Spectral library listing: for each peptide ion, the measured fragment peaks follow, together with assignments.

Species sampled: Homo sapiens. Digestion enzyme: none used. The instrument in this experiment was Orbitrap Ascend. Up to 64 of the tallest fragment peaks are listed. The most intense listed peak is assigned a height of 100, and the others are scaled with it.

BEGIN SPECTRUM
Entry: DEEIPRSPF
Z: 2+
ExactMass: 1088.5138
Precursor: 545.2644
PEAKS
  603.33	100 <y5>
  374.12	33 <b3>
  845.45	25 <y7>
  217.08	25 <a2>
  245.08	24 <b2>
  716.41	20 <y6>
  188.07	7
  120.08	6 <immonium F>
  727.33	6
  840.41	6
  181.06	6
  1071.53	6
  136.08	4
  356.11	4 <b3-H2O>
  1088.48	4
  791.38	3
  215.14	3 <int(EI-CO)>
  199.07	3
  776.42	3
  197.13	3
  221.13	3
  176.11	3
  856.37	3
  726.32	3
  954.45	2
  506.27	2 <y4>
  254.16	2 <int(PR)>
  201.12	2
  662.33	2
  1007.53	2
  205.10	2
  263.14	2 <y2>
  182.08	2
  292.13	2
  165.06	2
  346.12	2 <a3>
  166.09	2 <y1>
  827.45	1 <y7-H2O>
  775.41	1
  487.20	1 <b4>
  130.07	1
  217.15	1
  527.19	1
  812.41	1
  341.19	1 <int(PRS)>
  129.10	1
  185.06	1
  173.13	1
  428.69	1
  249.16	1
  231.11	1
  797.38	1
  249.12	1
  441.20	1
  445.73	1
  159.09	1
  221.09	1
  243.13	1 <int(EI)>
  187.11	1
  984.48	1
  509.22	1
  792.37	1
  296.09	1
END SPECTRUM
Probability: 99%

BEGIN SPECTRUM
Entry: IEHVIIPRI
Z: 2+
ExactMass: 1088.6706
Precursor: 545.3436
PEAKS
  1088.65	100
  739.52	79
  847.56	31 <y7>
  902.58	27
  136.08	26
  975.56	22
  611.42	20 <y5>
  774.45	13
  710.50	12 <y6>
  642.47	11
  480.26	10
  487.26	10
  514.37	9
  600.37	7
  380.19	6 <b3>
  789.50	6
  746.46	6
  902.45	6
  498.34	6 <y4>
  803.38	5
  491.20	5
  959.52	5
  862.47	5
  435.74	4
  313.19	4
  129.10	4
  120.08	4
  385.26	4 <y3>
  421.74	4
  412.26	4
  315.17	4
  159.08	4
  451.73	4
  626.44	3
  189.12	3
  110.07	3 <immonium H>
  360.16	3
  237.14	3
  376.17	3
  401.29	3
  401.20	3
  298.14	3
  501.26	3
  511.32	3
  226.16	3
  442.72	3
  734.46	3
  884.44	2
  715.40	2
  674.35	2
  592.34	2 <b5>
  350.13	2
  870.47	2
  171.15	2
  182.08	2
  479.26	2 <b4>
  141.07	2
  488.79	2
  773.42	2
  386.21	2
  209.14	2
  675.28	2
  672.33	2
  661.37	2
END SPECTRUM
Probability: 99%

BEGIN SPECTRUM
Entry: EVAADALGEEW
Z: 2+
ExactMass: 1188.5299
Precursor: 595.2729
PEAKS
  1189.58	100
  188.07	58
  946.44	42
  215.14	33
  316.13	20 <y2-H2O>
  243.13	19
  520.28	18
  205.10	16 <y1>
  1075.48	14
  355.20	10
  133.09	10
  120.08	10
  201.12	10 <a2>
  129.10	10
  159.09	9 <immonium W>
  136.08	9
  667.35	9
  1057.49	8
  294.18	8
  468.21	7 <b5-H2O>
  539.25	7 <b6-H2O>
  355.07	7
  713.13	7
  557.26	7 <b6>
  146.06	5
  945.44	5
  783.38	5
  258.11	5
  166.09	4
  130.07	4
  187.07	4
  911.36	4
  227.10	4
  287.15	4
  486.22	4 <b5>
  670.35	3 <b7>
  429.20	3
  183.11	3
  177.11	3
  155.07	3
  353.18	3 <b4-H2O>
  159.08	3
  279.13	3
  1024.45	3
  281.05	3
  300.16	3 <b3>
  329.15	3
  197.13	3
  633.29	3 <y5>
  969.45	3
  282.15	3 <b3-H2O>
  571.28	3
  782.37	3
  925.42	2
  375.20	2
  757.34	2
  135.04	2
  137.06	2
  819.36	2 <y7>
  458.19	2
  357.18	2
  503.27	2
  883.36	2
  423.23	2
END SPECTRUM
Probability: 99%

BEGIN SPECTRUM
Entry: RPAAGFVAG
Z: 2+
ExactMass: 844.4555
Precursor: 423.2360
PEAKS
  600.33	100 <b6>
  699.39	93 <b7>
  671.40	70 <a7>
  572.33	25 <a6>
  147.08	15 <y2>
  453.26	12 <b5>
  187.11	10
  120.08	7 <immonium F>
  660.35	5
  251.15	4
  654.37	3
  731.30	3
  476.26	3
  555.30	2
  143.12	2 <int(VA-CO)>
  653.39	2
  189.09	2
  171.11	1 <int(VA)>
  770.43	1 <b8>
  405.15	1
  387.14	1
  385.72	1 <b8^2>
  628.35	1
  642.34	1
  583.30	1 <b6-NH3>
END SPECTRUM
Probability: 99%